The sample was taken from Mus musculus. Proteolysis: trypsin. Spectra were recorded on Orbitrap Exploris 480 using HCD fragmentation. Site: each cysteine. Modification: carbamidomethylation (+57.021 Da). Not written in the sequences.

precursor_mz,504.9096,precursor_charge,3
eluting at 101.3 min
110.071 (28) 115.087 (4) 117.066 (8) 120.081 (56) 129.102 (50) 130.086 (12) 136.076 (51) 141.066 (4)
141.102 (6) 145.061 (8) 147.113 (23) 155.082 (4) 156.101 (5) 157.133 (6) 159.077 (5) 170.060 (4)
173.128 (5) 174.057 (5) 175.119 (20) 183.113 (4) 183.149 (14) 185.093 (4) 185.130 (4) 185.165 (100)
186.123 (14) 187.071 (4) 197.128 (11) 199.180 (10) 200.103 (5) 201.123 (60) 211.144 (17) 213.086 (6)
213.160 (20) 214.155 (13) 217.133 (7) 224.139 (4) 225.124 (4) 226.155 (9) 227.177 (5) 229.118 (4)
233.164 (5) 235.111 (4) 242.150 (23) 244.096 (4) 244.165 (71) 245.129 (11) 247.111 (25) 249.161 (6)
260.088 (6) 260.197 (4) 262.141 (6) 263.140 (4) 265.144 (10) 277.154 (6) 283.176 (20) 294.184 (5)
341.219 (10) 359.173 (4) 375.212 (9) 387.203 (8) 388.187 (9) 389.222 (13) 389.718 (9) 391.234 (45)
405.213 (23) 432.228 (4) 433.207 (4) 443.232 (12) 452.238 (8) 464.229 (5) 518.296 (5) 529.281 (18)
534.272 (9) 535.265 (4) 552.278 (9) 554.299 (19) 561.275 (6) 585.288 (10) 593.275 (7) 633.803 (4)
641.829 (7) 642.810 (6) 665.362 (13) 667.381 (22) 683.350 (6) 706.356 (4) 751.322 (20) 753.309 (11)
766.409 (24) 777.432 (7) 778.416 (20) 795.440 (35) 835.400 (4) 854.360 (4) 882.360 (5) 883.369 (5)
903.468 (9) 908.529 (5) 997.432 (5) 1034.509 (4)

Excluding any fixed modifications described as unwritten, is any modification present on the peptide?
No, there is none to report.

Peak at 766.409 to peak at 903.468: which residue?
A residue mass of 137.059, that of histidine (H), matches the observed gap of 137.059.

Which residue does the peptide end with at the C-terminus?
R, arginine.

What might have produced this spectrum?
DIYSMHTFLTER
Confidence in the match: very high

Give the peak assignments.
[(110.071, "imm H"), (120.081, "imm F"), (136.076, "imm Y"), (175.119, "y1"), (201.123, "a2"), (229.118, "b2"), (387.203, "y3-H2O"), (388.187, "y3-NH3"), (405.213, "y3"), (443.232, "y7-H2O++"), (452.238, "y7++"), (518.296, "y4"), (561.275, "y9++"), (633.803, "y10-H2O++"), (642.810, "y10++"), (665.362, "y5"), (766.409, "y6"), (903.468, "y7"), (1034.509, "y8")]
Probable second peptide in the scan: VIQIYFPK (2+), giving y1 147.113, b2 213.160, y2 244.165, b3 341.219, y3 391.234, y4 554.299, y5 667.381, y6 795.440, y7 908.529